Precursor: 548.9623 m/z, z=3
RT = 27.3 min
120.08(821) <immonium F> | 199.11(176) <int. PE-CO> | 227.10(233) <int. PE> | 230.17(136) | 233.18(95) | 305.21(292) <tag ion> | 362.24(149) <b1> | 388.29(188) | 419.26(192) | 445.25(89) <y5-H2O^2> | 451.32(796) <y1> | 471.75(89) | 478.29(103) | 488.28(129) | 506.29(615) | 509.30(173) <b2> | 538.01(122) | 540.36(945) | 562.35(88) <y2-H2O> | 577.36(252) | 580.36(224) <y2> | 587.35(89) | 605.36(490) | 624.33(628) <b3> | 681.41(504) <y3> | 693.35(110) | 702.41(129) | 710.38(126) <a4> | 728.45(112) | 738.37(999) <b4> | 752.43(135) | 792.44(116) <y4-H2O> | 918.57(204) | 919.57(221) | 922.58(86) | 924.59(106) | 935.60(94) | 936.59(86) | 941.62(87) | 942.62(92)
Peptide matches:
#1 (+304.21)-GFDNPETEK(+304.21) [99%]
Precursor mass error: -0.1 ppm
Explained intensity: 52%
Cleavages seen: 7 of 8
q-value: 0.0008
Source protein: Uncharacterized protein KIAA1671 (KIAA1671, Q9BY89)
Residues: 675-683
Taxon: Homo sapiens
Observed mass: 1643.865 Da
Stretches of unproven order: P5-E6

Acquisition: The sample comes from Homo sapiens. Conditions of this sample: material: cells. Digest: trypsin. Ion dissociation was performed by HCD.